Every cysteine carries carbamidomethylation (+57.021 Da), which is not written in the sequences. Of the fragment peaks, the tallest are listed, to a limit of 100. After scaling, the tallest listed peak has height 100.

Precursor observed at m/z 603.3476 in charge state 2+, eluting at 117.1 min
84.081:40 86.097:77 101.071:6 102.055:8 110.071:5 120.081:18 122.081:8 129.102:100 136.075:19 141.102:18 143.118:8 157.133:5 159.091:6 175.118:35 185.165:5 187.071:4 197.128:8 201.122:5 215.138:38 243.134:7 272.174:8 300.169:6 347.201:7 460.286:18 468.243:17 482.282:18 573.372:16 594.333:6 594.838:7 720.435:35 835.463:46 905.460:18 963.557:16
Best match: EIKDFLLTAR
Reliability: confident
PTMs: none
Molecular formula: C55H92N14O16
Theoretical neutral mass: 1204.6816 Da
Precursor error: -0.8 ppm
Explained intensity: 63%
Bonds covered: 7 of 9
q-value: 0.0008
Neutral mass: 1204.681 Da
Residues the ladder does not order: E1-I2, T8-A9
Assignments:
84.081: immonium K-NH3
86.097: immonium L/I
102.055: a1
120.081: immonium F
175.118: y1
215.138: a2
243.134: b2
347.201: y3
460.286: y4
468.243: b4-H2O
482.282: y8^2+
573.372: y5
594.838: p-NH3^2+
720.435: y6
835.463: y7
963.557: y8

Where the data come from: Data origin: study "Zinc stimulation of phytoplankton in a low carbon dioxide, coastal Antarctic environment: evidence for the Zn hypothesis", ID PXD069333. Proteins were subjected to digestion with trypsin. MS instrument: Orbitrap Fusion.